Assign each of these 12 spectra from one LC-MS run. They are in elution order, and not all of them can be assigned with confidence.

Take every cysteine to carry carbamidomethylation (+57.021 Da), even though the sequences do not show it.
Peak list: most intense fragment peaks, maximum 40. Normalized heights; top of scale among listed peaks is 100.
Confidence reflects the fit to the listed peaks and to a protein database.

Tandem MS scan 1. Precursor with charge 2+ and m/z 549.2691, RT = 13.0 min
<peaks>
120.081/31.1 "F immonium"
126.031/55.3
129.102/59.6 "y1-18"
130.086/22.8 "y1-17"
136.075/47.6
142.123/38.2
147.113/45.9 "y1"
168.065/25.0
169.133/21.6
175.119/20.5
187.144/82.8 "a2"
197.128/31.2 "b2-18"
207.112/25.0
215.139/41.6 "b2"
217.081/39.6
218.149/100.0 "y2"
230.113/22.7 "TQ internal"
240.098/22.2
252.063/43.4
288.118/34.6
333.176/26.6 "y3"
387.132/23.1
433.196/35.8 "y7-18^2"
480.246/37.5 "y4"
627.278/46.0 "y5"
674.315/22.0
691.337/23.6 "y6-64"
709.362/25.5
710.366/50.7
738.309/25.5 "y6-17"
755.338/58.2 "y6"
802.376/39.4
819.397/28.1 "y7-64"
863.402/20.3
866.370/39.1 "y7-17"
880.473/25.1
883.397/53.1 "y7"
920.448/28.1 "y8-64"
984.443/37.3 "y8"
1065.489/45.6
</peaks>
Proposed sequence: LTQQM[Oxidation]FDAK (confidence 99%)

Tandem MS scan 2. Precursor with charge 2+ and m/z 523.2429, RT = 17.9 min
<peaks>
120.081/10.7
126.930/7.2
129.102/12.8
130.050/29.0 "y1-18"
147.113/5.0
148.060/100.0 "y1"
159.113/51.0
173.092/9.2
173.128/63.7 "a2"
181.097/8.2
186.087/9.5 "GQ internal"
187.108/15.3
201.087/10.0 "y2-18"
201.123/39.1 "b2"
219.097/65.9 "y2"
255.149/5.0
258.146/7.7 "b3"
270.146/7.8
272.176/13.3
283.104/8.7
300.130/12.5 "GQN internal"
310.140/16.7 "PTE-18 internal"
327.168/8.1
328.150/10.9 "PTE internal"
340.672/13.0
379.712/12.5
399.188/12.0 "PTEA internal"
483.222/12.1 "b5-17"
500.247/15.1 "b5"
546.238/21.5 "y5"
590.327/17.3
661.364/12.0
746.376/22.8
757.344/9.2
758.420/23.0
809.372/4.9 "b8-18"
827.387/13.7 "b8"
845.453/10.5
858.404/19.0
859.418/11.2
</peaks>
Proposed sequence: SLGQNPTEAE (confidence 99%)

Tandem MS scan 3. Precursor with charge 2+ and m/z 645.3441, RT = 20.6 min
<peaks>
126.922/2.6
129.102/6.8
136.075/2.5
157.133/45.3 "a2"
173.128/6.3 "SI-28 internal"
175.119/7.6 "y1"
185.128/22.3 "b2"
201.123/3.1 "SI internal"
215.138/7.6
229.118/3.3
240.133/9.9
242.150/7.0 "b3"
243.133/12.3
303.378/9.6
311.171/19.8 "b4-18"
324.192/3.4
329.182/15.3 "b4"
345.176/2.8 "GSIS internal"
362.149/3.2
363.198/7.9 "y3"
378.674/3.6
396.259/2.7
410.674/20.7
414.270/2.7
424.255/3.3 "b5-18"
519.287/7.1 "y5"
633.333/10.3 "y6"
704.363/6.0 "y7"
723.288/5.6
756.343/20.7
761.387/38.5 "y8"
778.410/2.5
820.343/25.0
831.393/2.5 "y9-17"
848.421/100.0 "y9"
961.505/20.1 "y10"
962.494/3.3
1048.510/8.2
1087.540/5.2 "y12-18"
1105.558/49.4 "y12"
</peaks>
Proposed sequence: AIGSISGANGVTSR (confidence 75%)

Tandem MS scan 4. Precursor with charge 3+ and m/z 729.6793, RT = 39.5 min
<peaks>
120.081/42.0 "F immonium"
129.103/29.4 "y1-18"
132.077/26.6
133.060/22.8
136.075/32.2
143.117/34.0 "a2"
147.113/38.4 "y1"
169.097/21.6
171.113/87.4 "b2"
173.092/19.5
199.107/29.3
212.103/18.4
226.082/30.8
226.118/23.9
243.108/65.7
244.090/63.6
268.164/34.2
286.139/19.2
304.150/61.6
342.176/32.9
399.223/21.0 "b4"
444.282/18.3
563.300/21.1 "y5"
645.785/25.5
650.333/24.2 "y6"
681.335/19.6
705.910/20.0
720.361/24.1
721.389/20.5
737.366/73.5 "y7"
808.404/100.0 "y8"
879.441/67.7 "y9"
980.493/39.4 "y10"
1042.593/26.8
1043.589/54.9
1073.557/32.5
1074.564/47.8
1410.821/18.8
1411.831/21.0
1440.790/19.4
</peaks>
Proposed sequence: VALDFEQEM[Oxidation]QTAASSSSLEK (confidence 90%)

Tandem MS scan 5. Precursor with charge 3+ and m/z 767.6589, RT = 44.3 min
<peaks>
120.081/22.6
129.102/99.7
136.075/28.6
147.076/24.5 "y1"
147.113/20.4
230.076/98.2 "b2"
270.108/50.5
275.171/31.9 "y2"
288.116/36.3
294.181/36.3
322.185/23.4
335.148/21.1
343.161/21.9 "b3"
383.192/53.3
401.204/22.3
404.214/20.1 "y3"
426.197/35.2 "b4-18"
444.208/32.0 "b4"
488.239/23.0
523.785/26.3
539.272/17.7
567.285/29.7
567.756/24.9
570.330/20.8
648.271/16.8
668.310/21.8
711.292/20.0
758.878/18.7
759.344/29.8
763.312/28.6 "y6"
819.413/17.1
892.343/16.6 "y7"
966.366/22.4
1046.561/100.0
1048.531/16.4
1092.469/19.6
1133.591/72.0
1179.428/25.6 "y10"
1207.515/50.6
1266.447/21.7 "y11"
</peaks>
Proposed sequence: DNLTLWTSTSGDDEDEDEKQ via the M+3 peak (confidence 99%)

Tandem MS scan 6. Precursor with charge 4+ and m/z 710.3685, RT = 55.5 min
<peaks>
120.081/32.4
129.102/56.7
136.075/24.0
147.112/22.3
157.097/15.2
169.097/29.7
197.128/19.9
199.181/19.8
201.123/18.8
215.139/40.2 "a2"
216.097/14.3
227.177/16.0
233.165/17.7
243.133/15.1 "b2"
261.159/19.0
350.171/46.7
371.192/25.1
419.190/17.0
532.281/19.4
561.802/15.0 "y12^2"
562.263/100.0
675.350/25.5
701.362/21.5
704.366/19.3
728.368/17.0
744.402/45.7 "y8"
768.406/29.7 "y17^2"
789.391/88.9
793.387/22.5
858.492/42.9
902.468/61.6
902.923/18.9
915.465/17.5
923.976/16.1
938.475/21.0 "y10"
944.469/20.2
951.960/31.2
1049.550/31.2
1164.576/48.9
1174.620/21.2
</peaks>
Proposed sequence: ELELDM[Oxidation]NKTNVN[Deamidated]GGAIALGHPVGTSGAR (confidence 30%); else ELELDM[Oxidation]NKTNVNGGAIALGHPVGTSGAR via the M+1 peak (confidence 20%)
Deamidation and a 13C precursor both add about 1 Da.

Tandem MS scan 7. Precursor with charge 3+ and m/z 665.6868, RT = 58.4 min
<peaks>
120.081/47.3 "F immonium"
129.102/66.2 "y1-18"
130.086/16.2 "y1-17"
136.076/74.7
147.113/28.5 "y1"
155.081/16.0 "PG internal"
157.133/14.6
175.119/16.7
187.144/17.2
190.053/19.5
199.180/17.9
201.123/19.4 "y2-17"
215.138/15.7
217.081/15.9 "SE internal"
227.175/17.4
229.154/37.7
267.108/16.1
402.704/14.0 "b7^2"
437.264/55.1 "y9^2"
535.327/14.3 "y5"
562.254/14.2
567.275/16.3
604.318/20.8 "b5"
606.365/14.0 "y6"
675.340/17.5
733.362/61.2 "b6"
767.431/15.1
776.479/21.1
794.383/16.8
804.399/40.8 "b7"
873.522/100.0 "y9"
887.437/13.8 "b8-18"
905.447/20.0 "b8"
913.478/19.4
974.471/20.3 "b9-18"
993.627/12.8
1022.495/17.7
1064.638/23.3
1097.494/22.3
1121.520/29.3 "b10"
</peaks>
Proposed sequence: RQTFAEATSEPGLAFVAAK via the M+1 peak (confidence 99%)

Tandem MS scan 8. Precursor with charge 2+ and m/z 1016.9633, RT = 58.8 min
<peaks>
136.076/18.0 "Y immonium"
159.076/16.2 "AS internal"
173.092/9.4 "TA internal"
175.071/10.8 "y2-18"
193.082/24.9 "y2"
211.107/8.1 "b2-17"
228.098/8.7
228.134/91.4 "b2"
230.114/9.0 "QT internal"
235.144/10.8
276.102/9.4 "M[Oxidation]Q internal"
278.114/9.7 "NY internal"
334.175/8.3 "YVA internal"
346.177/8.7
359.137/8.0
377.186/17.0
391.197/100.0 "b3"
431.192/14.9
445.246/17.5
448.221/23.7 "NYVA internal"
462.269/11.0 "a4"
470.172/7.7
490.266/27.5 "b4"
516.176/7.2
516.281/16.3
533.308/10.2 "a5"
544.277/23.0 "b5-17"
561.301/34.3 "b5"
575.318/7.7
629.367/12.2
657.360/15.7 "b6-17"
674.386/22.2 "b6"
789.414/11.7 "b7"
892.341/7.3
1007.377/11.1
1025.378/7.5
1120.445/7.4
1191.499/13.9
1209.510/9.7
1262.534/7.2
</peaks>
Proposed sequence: LNYVALDFEQEM[Oxidation]QTAASS (confidence 90%)

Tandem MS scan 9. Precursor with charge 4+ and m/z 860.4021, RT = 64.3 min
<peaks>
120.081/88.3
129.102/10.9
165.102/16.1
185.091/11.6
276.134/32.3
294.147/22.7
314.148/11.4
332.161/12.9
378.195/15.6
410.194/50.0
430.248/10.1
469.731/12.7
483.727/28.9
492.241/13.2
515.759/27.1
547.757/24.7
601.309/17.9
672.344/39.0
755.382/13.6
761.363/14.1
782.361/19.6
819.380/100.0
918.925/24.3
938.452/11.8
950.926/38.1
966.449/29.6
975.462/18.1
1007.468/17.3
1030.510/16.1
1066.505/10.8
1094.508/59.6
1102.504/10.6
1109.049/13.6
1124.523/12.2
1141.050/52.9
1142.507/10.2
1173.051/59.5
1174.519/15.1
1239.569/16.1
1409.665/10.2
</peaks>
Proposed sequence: no reliable match

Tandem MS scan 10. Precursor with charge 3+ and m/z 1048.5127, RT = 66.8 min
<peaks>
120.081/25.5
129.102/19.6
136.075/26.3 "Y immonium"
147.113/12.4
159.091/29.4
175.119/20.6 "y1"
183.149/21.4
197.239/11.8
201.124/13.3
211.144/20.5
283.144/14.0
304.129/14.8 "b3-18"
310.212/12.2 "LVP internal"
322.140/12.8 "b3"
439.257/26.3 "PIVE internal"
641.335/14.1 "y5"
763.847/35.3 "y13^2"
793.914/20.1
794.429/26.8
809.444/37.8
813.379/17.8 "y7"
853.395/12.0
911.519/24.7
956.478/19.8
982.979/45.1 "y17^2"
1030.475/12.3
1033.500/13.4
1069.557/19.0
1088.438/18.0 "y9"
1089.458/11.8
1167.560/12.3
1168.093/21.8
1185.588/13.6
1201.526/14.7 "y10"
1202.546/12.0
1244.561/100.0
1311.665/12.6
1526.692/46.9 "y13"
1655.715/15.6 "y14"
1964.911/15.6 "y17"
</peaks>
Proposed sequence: YASICQANGLVPIVEPEVLCDGDHSLER via the M+2 peak (confidence 75%); else YASICQAN[Deamidated]GLVPIVEPEVLCDGDHSLER via the M+1 peak (confidence 10%)
Deamidation and a 13C precursor both add about 1 Da.

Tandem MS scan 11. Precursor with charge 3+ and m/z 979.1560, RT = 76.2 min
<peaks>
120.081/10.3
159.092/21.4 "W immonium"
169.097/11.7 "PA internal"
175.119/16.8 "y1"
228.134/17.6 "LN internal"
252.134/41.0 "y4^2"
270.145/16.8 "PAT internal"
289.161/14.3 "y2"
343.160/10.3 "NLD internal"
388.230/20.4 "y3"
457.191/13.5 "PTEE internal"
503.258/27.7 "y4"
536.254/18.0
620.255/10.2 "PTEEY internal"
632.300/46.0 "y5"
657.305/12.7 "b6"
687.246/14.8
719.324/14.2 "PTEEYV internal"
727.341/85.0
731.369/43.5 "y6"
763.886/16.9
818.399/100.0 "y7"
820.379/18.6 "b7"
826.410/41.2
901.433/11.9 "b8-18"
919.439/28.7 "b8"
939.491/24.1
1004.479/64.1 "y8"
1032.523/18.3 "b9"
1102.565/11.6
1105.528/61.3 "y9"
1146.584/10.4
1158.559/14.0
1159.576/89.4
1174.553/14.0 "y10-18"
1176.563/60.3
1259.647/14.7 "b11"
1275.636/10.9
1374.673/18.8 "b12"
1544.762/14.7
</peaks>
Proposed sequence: LSPTEEYVLNLDPATVSTWSVEDVNR via the M+1 peak (confidence 99%)

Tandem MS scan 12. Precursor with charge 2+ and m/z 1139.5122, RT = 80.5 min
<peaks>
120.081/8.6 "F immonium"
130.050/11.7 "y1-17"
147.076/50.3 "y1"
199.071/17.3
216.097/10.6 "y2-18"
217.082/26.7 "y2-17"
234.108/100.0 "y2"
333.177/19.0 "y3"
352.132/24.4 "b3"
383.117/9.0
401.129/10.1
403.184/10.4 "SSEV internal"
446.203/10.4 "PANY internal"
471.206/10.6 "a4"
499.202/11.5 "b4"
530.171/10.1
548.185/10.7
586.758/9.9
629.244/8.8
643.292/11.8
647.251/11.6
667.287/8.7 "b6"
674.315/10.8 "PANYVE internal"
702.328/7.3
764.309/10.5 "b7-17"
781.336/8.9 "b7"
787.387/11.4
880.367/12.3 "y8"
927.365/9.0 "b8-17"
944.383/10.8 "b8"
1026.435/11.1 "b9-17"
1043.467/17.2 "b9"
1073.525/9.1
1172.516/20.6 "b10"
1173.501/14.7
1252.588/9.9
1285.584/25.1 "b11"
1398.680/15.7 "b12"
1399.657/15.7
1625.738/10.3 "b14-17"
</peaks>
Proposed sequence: FGM[Oxidation]FPANYVELIEDSSEVSQ (confidence 99%)

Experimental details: Proteins were proteolysed with trypsin. Ions fragmented via HCD.